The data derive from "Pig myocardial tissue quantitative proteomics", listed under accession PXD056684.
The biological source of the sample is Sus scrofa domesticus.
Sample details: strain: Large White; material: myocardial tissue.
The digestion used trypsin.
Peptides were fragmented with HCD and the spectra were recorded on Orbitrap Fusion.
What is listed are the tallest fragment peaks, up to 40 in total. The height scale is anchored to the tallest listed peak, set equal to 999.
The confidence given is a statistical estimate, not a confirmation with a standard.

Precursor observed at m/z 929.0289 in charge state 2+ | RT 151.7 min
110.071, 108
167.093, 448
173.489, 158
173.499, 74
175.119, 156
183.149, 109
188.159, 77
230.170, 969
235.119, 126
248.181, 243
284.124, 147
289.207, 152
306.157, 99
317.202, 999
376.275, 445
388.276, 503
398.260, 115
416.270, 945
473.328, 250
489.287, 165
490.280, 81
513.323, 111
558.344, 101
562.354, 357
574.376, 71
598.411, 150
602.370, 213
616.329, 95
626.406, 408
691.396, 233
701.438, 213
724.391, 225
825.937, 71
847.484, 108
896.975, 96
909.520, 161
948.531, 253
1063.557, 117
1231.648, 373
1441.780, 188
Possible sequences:
1. [TMT6plex]-SVPLPADTGVEWK[TMT6plex] (near certain)
Calculated monoisotopic mass: 1856.0449 Da; Mass error: -0.9 ppm; Bonds covered: 10 of 12
Annotation:
230.170  whole tag
284.124  internal PAD
289.207  a1
317.202  b1
376.275  y1
388.276  a2
398.260  b2-18
416.270  b2
513.323  b3
562.354  y2
598.411  a4
616.329  y9^2
626.406  b4
691.396  y3
847.484  y5
909.520  b7
948.531  y6
1063.557  y7
1231.648  y9
1441.780  y11